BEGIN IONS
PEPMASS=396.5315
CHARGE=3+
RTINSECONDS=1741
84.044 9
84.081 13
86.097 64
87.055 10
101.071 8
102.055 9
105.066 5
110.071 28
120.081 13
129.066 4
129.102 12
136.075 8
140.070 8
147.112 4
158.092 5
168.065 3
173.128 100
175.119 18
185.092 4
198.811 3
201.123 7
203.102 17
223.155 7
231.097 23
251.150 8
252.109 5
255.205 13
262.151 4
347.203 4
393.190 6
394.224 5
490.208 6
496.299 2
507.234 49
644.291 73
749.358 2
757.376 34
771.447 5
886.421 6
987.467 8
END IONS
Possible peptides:
- SITELHNMSR - 99%
Chemical formula: C48H82N16O17S; Theoretical neutral mass: 1186.5765 Da; Precursor mass error: -3.2 ppm; Matched intensity: 81%; Bond coverage: 8 of 9; Measured neutral mass: 1186.573 Da; Order not shown by the fragments: S1-I2
Matched peaks:
- imm. E-H2O, 84.044
- imm. L/I, 86.097
- imm. N, 87.055
- imm. E, 102.055
- imm. H, 110.071
- y1-NH3, 158.092
- a2, 173.128
- y1, 175.119
- b2, 201.123
- internal TE-CO, 203.102
- internal LH-CO, 223.155
- internal TE, 231.097
- internal LH, 251.150
- internal HN, 252.109
- y2, 262.151
- y3, 393.190
- y4-NH3, 490.208
- y4, 507.234
- y5, 644.291
- y6, 757.376
- y7, 886.421
- y8, 987.467

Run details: The sample originates from Schistosoma mansoni. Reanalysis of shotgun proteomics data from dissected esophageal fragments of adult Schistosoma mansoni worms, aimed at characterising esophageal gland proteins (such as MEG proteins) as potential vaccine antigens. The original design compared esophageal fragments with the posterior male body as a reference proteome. The enzyme used for digestion was trypsin. The experiment used Q Exactive HF as its mass spectrometer.